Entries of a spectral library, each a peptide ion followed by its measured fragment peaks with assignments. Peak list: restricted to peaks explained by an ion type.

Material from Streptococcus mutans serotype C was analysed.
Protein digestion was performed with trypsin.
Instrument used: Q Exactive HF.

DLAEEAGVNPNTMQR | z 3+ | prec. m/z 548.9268
129.102 23 int(GV-CO)
157.097 3 int(GV)
175.118 13 y1
185.129 2 int(LA)
201.123 100 a2
212.102 8 int(NP)
214.117 2 int(VN)
228.134 2 int(AGV)
229.117 34 b2
231.097 2 int(EE-CO)
241.081 3 int(EE-H2O)
258.109 3 int(EAG)
259.093 2 int(EE)
286.152 10 y2-NH3
300.154 10 b3
303.177 7 y2
311.171 4 int(VNP)
312.118 9 int(AEE-H2O)
330.129 9 int(AEE)
364.678 2 y6-H2O++
365.173 3 y6-NH3++
373.683 12 y6++
434.217 8 y3
535.265 19 y4
631.300 4 y5-H2O
632.277 7 y5-NH3
649.307 18 y5
686.297 3 b7
728.346 8 y6-H2O
729.337 17 y6-NH3
746.361 78 y6
842.384 3 y7-H2O
843.381 7 y7-NH3
860.400 26 y7
959.466 3 y8
999.466 2 y9-NH3
1016.486 9 y9
1087.524 7 y10
Posterior probability: 99%

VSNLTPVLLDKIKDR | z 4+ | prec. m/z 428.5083
175.119 71 y1
283.142 32 b3-H2O
301.150 51 b3
310.213 27 int(PVL)
315.167 28 int(SNL)
330.215 27 y5++
386.240 30 a4
387.728 15 y6++
414.234 14 b4
418.242 49 y3
444.270 43 y7++
497.272 15 b5-H2O
500.810 99 y8++
531.324 60 y4
550.347 40 y9++
598.870 90 y10++
659.419 76 y5
774.449 100 y6
887.535 63 y7
1000.620 60 y8
Posterior probability: 99%

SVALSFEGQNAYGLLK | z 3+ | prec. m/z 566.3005
120.081 82 F immonium
129.102 58 y1-H2O
130.086 19 y1-NH3
136.076 24 Y immonium
147.113 26 y1
157.134 8 int(AL-CO)
159.113 100 a2
185.128 18 int(AL)
187.107 34 b2
187.144 6 y3++
207.113 32 int(SF-CO)
235.107 5 int(SF)
249.123 5 int(FE-CO)
258.143 27 b3
260.197 16 y2
277.118 6 int(FE)
334.178 5 int(YGL)
430.302 23 y4
593.363 27 y5
664.403 21 y6
778.448 27 y7
963.524 21 y9
1092.571 7 y10
Posterior probability: 99%

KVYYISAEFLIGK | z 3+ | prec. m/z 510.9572
120.081 100 F immonium
129.102 42 y1-H2O
130.086 10 y1-NH3
131.081 19 int(SA-CO)
136.076 59 Y immonium
147.112 17 y1
159.076 11 int(SA)
186.123 11 y2-H2O
187.108 7 y2-NH3
201.087 7 int(AE)
204.134 68 y2
261.161 11 int(FL)
277.119 14 int(EF)
288.118 10 int(SAE)
299.139 11 int(YY-CO)
317.218 56 y3
327.132 10 int(YY)
348.156 12 int(AEF)
390.200 12 int(EFL)
391.233 9 b3
430.301 19 y4
435.189 8 int(SAEF)
526.304 16 a4
554.296 45 b4
577.369 29 y5
639.384 8 a5
667.379 14 b5
706.412 23 y6
736.401 9 b6-H2O
777.455 14 y7
864.483 21 y8
Posterior probability: 99%